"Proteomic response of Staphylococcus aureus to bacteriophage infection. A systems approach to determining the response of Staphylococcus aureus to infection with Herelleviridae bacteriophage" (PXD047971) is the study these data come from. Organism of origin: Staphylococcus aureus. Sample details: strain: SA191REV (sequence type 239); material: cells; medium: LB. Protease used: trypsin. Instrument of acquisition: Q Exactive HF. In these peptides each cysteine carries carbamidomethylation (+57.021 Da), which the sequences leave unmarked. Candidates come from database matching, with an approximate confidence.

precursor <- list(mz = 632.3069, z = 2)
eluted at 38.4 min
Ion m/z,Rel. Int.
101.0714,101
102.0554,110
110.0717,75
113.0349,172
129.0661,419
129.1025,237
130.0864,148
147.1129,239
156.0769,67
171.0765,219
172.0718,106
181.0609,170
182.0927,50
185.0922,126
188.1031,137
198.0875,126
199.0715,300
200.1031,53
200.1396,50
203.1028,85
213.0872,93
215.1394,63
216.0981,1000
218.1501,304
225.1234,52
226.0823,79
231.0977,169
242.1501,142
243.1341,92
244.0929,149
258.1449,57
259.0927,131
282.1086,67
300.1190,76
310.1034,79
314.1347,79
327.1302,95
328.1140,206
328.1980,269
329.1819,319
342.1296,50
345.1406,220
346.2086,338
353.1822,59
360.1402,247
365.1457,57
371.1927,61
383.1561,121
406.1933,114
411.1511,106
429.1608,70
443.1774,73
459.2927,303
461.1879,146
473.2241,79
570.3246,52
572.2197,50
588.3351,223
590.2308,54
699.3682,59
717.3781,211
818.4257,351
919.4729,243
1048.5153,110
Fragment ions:
101.0714: imm(Q)
102.0554: imm(E)
129.1025: y1-H2O
130.0864: y1-NH3
147.1129: y1
185.0922: TT-H2O internal
188.1031: a2
198.0875: b2-H2O
199.0715: b2-NH3
200.1031: QA internal
200.1396: y2-H2O
203.1028: TT internal
213.0872: ET-H2O internal
215.1394: EI-CO internal
216.0981: b2
218.1501: y2
225.1234: EI-H2O internal
226.0823: NE-H2O internal
231.0977: ET internal
242.1501: IQ internal
243.1341: EI internal
244.0929: NE internal
259.0927: EE internal
327.1302: b3-H2O
328.1140: b3-NH3
328.1980: y3-H2O
329.1819: y3-NH3
342.1296: TEE-H2O internal
345.1406: b3
346.2086: y3
353.1822: EIQ-H2O internal
360.1402: TEE internal
371.1927: EIQ internal
429.1608: b4-NH3
459.2927: y4
461.1879: ETTE internal
473.2241: TEEI internal
570.3246: y5-H2O
588.3351: y5
699.3682: y6-H2O
717.3781: y6
818.4257: y7
919.4729: y8
1048.5153: y9
Plausible peptides:
1. TNETTEEIQAK (almost certain)
Modifications: none; Chemical formula: C51H86N14O23; Mass error: +0.2 ppm; Measured neutral mass: 1262.599 Da; Order not fixed by the main ion series: T1-N2